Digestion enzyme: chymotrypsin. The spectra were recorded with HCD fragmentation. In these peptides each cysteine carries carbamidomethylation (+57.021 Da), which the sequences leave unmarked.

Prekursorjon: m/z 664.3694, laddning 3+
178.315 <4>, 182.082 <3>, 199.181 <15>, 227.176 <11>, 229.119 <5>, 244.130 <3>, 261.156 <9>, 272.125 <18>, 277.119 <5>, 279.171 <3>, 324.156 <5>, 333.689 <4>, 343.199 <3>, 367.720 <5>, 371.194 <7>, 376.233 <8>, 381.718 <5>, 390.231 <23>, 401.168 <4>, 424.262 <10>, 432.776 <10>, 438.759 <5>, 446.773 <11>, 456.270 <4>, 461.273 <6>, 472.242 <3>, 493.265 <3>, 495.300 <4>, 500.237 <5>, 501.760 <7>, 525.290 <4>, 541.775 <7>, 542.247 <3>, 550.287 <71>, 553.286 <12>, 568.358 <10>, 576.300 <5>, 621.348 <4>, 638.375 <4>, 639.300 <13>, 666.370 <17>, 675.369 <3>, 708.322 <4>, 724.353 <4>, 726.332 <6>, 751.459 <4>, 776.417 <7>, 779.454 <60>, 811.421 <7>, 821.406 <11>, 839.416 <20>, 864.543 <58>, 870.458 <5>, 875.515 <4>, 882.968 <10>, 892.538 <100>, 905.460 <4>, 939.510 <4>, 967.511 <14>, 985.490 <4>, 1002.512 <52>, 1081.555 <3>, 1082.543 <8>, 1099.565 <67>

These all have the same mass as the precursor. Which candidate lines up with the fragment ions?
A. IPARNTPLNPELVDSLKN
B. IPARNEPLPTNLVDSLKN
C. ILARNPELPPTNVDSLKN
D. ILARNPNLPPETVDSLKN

Choice D, ILARNPNLPPETVDSLKN. Ion types: b and y; matched: 6 for A, 5 for B, 8 for C and 19 for D.

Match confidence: secure, 99%
Interpreted peaks:
  199.18 a2+
  227.18 b2+
  244.13 y2-NH3+
  261.16 y2+
  324.16 internal PPE
  381.72 b7-NH3++
  390.23 b7++
  446.77 b8++
  461.27 y4+
  495.30 b9++
  501.76 y9++
  541.78 y10-NH3++
  542.25 internal PETVD
  550.29 y10++
  568.36 b5+
  576.30 y5+
  639.30 internal PPETVD
  675.37 y6+
  751.46 a7+
  776.42 y7+
  779.45 b7+
  864.54 a8+
  875.52 b8-NH3+
  882.97 y16++
  892.54 b8+
  905.46 y8+
  939.51 y17++
  985.49 y9-NH3+
  1002.51 y9+
  1081.56 y10-H2O+
  1082.54 y10-NH3+
  1099.57 y10+